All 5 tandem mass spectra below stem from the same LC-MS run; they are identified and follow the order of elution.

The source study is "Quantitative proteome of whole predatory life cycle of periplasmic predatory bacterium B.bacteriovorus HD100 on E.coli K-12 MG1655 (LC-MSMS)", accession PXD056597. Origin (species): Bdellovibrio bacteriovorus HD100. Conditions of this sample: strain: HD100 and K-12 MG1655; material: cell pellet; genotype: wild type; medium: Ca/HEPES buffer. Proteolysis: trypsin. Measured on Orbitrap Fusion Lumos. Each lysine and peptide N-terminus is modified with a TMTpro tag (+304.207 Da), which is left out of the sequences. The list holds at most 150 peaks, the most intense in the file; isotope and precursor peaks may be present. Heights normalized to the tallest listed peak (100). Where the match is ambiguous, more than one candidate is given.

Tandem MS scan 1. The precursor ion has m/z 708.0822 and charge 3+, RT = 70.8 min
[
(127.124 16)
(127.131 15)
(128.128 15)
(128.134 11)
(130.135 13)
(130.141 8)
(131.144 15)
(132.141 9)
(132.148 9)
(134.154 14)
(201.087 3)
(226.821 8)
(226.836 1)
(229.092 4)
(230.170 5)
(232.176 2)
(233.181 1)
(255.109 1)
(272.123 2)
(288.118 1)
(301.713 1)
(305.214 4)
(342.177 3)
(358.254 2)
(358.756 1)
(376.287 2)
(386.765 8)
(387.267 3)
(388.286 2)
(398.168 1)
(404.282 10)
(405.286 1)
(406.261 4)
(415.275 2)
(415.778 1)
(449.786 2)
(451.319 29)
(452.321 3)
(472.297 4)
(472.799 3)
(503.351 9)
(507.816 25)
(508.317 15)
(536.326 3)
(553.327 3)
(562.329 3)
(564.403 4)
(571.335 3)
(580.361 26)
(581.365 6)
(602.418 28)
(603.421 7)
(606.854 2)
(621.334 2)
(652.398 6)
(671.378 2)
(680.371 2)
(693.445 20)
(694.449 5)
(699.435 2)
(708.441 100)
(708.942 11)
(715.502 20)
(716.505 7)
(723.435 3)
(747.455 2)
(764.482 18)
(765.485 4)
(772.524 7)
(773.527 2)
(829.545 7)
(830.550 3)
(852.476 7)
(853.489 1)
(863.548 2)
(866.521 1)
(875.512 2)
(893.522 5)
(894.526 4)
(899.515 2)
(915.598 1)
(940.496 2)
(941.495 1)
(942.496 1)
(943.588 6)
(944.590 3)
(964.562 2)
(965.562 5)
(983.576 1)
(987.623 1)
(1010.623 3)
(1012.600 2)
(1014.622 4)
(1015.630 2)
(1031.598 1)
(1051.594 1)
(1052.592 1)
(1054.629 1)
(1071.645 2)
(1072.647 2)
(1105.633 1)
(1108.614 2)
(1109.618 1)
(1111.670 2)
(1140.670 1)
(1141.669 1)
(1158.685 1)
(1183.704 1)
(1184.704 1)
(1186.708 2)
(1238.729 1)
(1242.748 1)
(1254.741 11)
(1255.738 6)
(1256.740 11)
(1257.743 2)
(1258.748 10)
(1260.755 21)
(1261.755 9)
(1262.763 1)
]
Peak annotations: 451.319 [y1 +K], 580.361 [y2 +E], 693.445 [y3 +L], 764.482 [y4 +A], 893.522 [y5 +E], 964.562 [y6 +A], 1051.594 [y7 +S], 1108.614 [y8 +G], 404.282 [b1 +V], 503.351 [b2 +V], 602.418 [b3 +V], 715.502 [b4 +L], 772.524 [b5 +G], 829.545 [b6 +G], 943.588 [b7 +N], 1014.622 [b8 +A], 1071.645 [b9 +G], 1158.685 [b10 +S], 747.455 [y4-NH3], 875.512 [y5-H2O], 1054.629 [b9-NH3], 1140.670 [b10-H2O], 376.287 [a1], 915.598 [a7], 201.087 [internal AE], 229.092 [internal GGN], 272.123 [internal AEA], 288.118 [internal SAE], 342.177 [internal LGGN], 305.214 [intact tag], 127.124 [reporter], 127.131 [reporter], 128.128 [reporter], 128.134 [reporter], 130.135 [reporter], 130.141 [reporter], 131.144 [reporter], 132.141 [reporter], 132.148 [reporter], 134.154 [reporter], 405.286 [b1 iso1], 452.321 [y1 iso1], 581.365 [y2 iso1], 603.421 [b3 iso1], 694.449 [y3 iso1], 716.505 [b4 iso1], 765.485 [y4 iso1], 773.527 [b5 iso1], 830.550 [b6 iso1], 944.590 [b7 iso1], 1015.630 [b8 iso1], 1052.592 [y7 iso1], 1072.647 [b9 iso1], 1109.618 [y8 iso1], 1141.669 [b10-H2O iso1]
Leading candidate: VVVLGGNAGSAEALEK, 99%
Modifications: only the fixed ones
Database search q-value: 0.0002
Likely also present: VITEFAK (2+, m/z 708.44): 894.526 [b5], 899.515 [y5], 965.562 [b6], 1012.600 [y6]

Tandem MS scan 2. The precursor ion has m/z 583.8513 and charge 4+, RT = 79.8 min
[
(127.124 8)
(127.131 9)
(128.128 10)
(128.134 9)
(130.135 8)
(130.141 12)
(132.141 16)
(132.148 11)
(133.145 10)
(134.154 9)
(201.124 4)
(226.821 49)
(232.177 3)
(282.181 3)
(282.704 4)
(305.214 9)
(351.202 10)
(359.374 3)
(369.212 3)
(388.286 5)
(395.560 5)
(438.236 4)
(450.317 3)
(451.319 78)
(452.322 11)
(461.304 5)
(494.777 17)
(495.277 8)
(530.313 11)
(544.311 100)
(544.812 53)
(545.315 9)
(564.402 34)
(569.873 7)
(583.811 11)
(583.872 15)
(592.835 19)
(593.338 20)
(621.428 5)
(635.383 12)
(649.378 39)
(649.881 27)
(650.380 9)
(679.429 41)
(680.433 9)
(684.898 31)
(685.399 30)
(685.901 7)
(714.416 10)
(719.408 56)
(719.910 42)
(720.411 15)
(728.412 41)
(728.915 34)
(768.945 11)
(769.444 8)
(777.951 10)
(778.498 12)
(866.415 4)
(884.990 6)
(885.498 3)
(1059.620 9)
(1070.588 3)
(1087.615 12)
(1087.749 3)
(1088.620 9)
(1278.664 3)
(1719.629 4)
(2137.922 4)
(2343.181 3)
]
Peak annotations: 451.319 [y1 +K], 564.402 [y2 +I], 282.704 [y2(2+)], 679.429 [y3 +D], 778.498 [y4 +V], 438.236 [b5(2+)], 494.777 [b6(2+) +L], 1087.615 [b7 +V], 544.311 [b7(2+)], 592.835 [b8(2+) +P], 649.378 [b9(2+) +I], 684.898 [b10(2+) +A], 728.412 [b11(2+) +S], 777.951 [b12(2+) +V], 884.990 [b14(2+) +VD], 1070.588 [b7-NH3], 719.408 [b11-H2O(2+)], 768.945 [b12-H2O(2+)], 1059.620 [a7], 282.181 [internal PIA], 369.212 [internal PIAS], 305.214 [intact tag], 127.124 [reporter], 127.131 [reporter], 128.128 [reporter], 128.134 [reporter], 130.135 [reporter], 130.141 [reporter], 132.141 [reporter], 132.148 [reporter], 133.145 [reporter], 134.154 [reporter], 452.322 [y1 iso1], 495.277 [b6(2+) iso1], 544.812 [b7(2+) iso1], 545.315 [b7(2+) iso2], 593.338 [b8(2+) iso1], 649.881 [b9(2+) iso1], 650.380 [b9(2+) iso2], 680.433 [y3 iso1], 685.399 [b10(2+) iso1], 685.901 [b10(2+) iso2], 719.910 [b11-H2O(2+) iso1], 720.411 [b11-H2O(2+) iso2], 728.915 [b11(2+) iso1], 769.444 [b12-H2O(2+) iso1], 885.498 [b14(2+) iso1], 1088.620 [b7 iso1]
Leading candidate: NNRGELVPIASVVDIK, 99%
Modifications: only the fixed ones
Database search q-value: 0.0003

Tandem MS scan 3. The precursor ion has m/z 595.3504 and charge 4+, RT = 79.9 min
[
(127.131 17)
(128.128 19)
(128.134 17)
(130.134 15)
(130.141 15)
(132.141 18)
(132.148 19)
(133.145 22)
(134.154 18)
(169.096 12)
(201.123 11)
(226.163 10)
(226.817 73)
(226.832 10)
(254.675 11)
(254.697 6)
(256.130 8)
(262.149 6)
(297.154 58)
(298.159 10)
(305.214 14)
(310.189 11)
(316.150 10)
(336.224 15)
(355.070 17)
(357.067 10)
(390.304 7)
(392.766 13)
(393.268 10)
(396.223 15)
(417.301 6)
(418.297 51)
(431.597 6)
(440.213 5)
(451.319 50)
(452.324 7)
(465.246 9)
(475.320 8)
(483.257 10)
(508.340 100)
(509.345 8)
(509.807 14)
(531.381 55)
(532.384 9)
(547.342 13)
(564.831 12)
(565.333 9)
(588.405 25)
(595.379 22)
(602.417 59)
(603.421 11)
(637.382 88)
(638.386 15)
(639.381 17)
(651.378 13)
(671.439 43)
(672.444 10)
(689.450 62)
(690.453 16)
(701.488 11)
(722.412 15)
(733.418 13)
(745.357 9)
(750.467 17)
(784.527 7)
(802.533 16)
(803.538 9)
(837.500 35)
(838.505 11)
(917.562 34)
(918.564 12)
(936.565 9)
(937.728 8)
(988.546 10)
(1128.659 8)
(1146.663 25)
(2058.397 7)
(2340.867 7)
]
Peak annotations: 451.319 [y1 +K], 226.163 [y1(2+)], 508.340 [y2 +G], 254.675 [y2(2+)], 637.382 [y3 +E], 750.467 [y4 +I], 837.500 [y5 +S], 936.565 [y6 +V], 418.297 [b1 +L], 531.381 [b2 +I], 602.417 [b3 +A], 689.450 [b4 +S], 802.533 [b5 +L], 917.562 [b6 +D], 1146.663 [b8 +TQ], 310.189 [y3-H2O(2+)], 722.412 [y11-H2O(2+)], 671.439 [b4-H2O], 784.527 [b5-H2O], 1128.659 [b8-H2O], 390.304 [a1], 169.096 [internal PA], 201.123 [internal SL], 297.154 [internal QPA], 316.150 [internal SLD], 396.223 [internal PAQV], 483.257 [internal PAQVS], 305.214 [intact tag], 127.131 [reporter], 128.128 [reporter], 128.134 [reporter], 130.134 [reporter], 130.141 [reporter], 132.141 [reporter], 132.148 [reporter], 133.145 [reporter], 134.154 [reporter], 298.159 [internal QPA iso1], 452.324 [y1 iso1], 509.345 [y2 iso1], 532.384 [b2 iso1], 603.421 [b3 iso1], 638.386 [y3 iso1], 672.444 [b4-H2O iso1], 690.453 [b4 iso1], 803.538 [b5 iso1], 838.505 [y5 iso1], 918.564 [b6 iso1]
Leading candidate: LIASLDTQPAQVSIEGK, 99%
Modifications: only the fixed ones
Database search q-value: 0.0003

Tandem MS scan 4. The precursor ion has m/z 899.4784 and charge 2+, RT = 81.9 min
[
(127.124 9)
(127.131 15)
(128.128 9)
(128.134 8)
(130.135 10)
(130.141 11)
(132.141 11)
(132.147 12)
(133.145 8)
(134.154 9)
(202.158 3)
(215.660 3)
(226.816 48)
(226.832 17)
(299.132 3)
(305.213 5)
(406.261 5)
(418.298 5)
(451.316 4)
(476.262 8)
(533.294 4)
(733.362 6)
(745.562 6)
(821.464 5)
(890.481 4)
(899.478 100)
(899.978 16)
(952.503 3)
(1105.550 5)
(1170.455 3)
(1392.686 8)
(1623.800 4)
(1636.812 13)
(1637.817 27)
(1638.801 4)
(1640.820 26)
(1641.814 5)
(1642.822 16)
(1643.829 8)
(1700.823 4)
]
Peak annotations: 476.262 [y4], 733.362 [y7 +AGE], 1105.550 [y10 +QMI], 1392.686 [y13 +TSV], 406.261 [b1 +T], 821.464 [b5], 952.503 [b6 +M], 899.478 [parent(2+)], 305.213 [intact tag], 127.124 [reporter], 127.131 [reporter], 128.128 [reporter], 128.134 [reporter], 130.135 [reporter], 130.141 [reporter], 132.141 [reporter], 132.147 [reporter], 133.145 [reporter], 134.154 [reporter], 899.978 [parent(2+) iso1]
Leading candidate: TTSVQMIAGELGMR, 90%
Modifications: only the fixed ones
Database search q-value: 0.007

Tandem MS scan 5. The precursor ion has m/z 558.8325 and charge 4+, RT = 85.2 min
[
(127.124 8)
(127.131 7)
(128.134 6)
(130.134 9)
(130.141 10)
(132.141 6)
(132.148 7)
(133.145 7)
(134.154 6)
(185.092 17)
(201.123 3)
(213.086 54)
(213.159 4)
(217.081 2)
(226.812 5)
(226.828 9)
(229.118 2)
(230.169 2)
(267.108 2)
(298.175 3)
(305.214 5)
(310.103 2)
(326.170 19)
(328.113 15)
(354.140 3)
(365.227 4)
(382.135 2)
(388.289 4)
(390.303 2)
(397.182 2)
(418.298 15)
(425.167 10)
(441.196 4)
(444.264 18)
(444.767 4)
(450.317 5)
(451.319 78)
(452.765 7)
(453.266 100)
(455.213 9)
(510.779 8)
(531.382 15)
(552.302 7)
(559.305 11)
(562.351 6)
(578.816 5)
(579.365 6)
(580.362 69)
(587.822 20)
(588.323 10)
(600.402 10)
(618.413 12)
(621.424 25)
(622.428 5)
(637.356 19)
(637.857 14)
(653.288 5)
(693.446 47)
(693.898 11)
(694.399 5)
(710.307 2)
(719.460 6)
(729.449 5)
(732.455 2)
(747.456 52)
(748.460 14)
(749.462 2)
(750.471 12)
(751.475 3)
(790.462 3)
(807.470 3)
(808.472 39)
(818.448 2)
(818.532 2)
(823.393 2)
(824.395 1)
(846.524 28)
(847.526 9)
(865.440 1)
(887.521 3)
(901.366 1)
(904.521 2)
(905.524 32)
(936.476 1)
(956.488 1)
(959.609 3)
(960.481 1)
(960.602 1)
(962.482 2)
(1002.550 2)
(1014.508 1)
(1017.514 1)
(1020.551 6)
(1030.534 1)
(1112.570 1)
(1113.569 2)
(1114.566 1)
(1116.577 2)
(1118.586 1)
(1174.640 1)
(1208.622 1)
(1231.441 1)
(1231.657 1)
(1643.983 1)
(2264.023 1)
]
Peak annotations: 451.319 [y1 +K], 621.424 [y3 +GI], 750.471 [y4 +E], 887.521 [y5 +H], 444.264 [y5(2+)], 1002.550 [y6 +D], 552.302 [y7(2+) +T], 1174.640 [y8 +A], 587.822 [y8(2+)], 637.356 [y9(2+) +V], 693.898 [y10(2+) +I], 418.298 [b1 +L], 531.382 [b2 +L], 618.413 [b3 +S], 747.456 [b4 +E], 846.524 [b5 +V], 959.609 [b6 +I], 732.455 [y4-H2O], 578.816 [y8-H2O(2+)], 600.402 [b3-H2O], 729.449 [b4-H2O], 390.303 [a1], 719.460 [a4], 818.532 [a5], 354.140 [internal TDH], 382.135 [internal DHE], 305.214 [intact tag], 127.124 [reporter], 127.131 [reporter], 128.134 [reporter], 130.134 [reporter], 130.141 [reporter], 132.141 [reporter], 132.148 [reporter], 133.145 [reporter], 134.154 [reporter], 444.767 [y5(2+) iso1], 588.323 [y8(2+) iso1], 622.428 [y3 iso1], 637.857 [y9(2+) iso1], 694.399 [y10(2+) iso1], 748.460 [b4 iso1], 749.462 [b4 iso2], 751.475 [y4 iso1], 847.526 [b5 iso1]
Leading candidate: LLSEVIVATDHEGIK, 99%
Modifications: only the fixed ones
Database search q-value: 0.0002